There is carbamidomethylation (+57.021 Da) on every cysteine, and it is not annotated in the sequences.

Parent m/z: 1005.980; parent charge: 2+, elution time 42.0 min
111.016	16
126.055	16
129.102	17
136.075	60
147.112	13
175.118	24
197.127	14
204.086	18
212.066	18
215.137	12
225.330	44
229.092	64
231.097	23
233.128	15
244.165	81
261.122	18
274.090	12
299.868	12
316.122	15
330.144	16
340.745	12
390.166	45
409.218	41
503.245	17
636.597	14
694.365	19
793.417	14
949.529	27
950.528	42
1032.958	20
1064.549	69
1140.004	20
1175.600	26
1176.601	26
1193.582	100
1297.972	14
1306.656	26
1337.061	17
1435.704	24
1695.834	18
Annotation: y1 at 175.12 | y3 at 409.22 | y5 at 694.37 | y8 at 949.53 | y9 at 1064.55 | y10 at 1193.58 | y12 at 1435.70 | y14 at 1695.83 | b2 at 229.09 | b3 at 316.12 | b2-NH3 at 212.07 | internal-PY-CO at 233.13 | internal-PY at 261.12 | internal-PYE at 390.17 | internal-PYEI at 503.25 | Y immonium at 136.08
Candidate: NNSPYEIEN(deam)GVVWVSFR [99%]
Molecular formula: C91H131N23O29; Share of listed intensity explained: 52%; Bond coverage: 9 of 16; Protein match: Fibrinogen alpha chain (FGA, P02671); Location: 831-847; Precursor neutral mass: 2009.945 Da; Order not fixed by the main ion series: P4-Y5, E6-I7, G10-V12, W13-V14, S15-F16

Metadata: Taxon: Homo sapiens. Recorded for this sample: material: urine; clinical group: healthy; extract: protein fraction (ultrafiltration retentate, digested); fraction: fraction 6; method: LC-MS/MS, Q Exactive. Peptide fragmentation: HCD.